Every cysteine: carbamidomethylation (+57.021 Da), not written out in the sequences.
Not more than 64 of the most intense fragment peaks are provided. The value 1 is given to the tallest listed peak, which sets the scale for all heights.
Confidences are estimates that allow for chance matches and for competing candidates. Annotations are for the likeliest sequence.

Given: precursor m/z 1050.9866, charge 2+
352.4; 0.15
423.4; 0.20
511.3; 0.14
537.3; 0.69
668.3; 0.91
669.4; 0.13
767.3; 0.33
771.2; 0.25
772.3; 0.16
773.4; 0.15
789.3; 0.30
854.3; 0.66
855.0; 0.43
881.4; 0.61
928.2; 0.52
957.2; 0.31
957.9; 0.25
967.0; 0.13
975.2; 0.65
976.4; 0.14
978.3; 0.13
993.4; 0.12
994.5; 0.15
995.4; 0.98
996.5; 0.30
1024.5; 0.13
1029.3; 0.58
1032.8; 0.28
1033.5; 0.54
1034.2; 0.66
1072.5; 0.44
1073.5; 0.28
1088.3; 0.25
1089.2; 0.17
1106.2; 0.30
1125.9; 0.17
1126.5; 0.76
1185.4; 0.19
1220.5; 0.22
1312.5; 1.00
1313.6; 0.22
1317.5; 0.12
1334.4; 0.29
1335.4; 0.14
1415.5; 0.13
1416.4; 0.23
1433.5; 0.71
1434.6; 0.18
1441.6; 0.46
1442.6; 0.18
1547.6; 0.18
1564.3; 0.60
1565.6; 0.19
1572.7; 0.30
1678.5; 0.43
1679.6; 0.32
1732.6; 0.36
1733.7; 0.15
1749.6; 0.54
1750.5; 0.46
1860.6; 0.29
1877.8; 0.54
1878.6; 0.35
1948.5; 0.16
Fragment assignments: 511.3 [b5-H2O] | 537.3 [y5] | 668.3 [y6] | 669.4 [y6+i] | 767.3 [y7] | 771.2 [b7-H2O] | 789.3 [b7] | 881.4 [y8] | 957.9 [y16²⁺] | 975.2 [b8] | 978.3 [y9-NH3] | 995.4 [y9] | 996.5 [y9+i] | 1088.3 [b9-H2O] | 1089.2 [b9-H2O+i] | 1106.2 [b9] | 1126.5 [y10] | 1220.5 [b10] | 1312.5 [y11] | 1313.6 [y11+i] | 1317.5 [b11-NH3] | 1334.4 [b11] | 1335.4 [b11+i] | 1415.5 [b12-H2O] | 1433.5 [b12] | 1434.6 [b12+i] | 1441.6 [y12] | 1442.6 [y12+i] | 1547.6 [b13-NH3] | 1572.7 [y13] | 1678.5 [b14] | 1679.6 [b14+i] | 1732.6 [b15-NH3] | 1733.7 [b15-NH3+i] | 1749.6 [b15] | 1750.5 [b15+i] | 1860.6 [b16-NH3] | 1877.8 [b16] | 1878.6 [b16+i]
Leading candidate: SVNEVMEWMNNVMNAQAK[Label:13C(6)] - secure, 99%
PTMs: a heavy SILAC label on K18
Molecular formula: C81[13C]6H139N25O29S3
Calculated monoisotopic mass: 2099.9534 Da
Explained intensity: 66%
Bond coverage: 13 of 17

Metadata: Source species: Mus musculus. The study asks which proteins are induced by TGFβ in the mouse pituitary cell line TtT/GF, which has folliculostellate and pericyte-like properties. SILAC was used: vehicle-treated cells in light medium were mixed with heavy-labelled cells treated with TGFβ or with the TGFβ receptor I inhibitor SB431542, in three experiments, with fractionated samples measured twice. Digestion: trypsin. Instrument: LTQ Orbitrap. Fragments were measured at unit resolution, so match them within 0.5 m/z.